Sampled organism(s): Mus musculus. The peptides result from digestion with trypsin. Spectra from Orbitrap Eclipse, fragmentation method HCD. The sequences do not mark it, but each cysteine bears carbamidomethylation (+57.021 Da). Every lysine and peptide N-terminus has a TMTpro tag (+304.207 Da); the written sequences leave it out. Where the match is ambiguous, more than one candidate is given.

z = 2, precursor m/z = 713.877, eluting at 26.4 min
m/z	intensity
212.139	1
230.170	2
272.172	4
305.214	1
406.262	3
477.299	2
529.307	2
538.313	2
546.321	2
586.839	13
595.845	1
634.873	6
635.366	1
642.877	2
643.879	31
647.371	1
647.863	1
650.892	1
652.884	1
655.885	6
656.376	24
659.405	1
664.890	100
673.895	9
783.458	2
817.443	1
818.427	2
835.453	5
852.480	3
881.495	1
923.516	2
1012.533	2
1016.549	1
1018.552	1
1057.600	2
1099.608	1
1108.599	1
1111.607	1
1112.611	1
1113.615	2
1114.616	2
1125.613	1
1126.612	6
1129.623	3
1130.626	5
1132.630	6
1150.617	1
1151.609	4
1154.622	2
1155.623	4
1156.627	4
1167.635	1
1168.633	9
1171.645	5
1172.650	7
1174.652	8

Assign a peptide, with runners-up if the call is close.
TAS[Phospho]LNQRPR
Assignment confidence: 99%
Other candidates: none found

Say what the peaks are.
[(272.172, "y2"), (783.458, "y6"), (406.262, "b1"), (477.299, "b2"), (852.480, "y7-H3PO4"), (923.516, "y8-H3PO4"), (546.321, "b3-H3PO4"), (659.405, "b4-H3PO4"), (1057.600, "b7-H3PO4"), (529.307, "b7-H3PO4++"), (664.890, "precursor-H3PO4++"), (305.214, "whole tag")]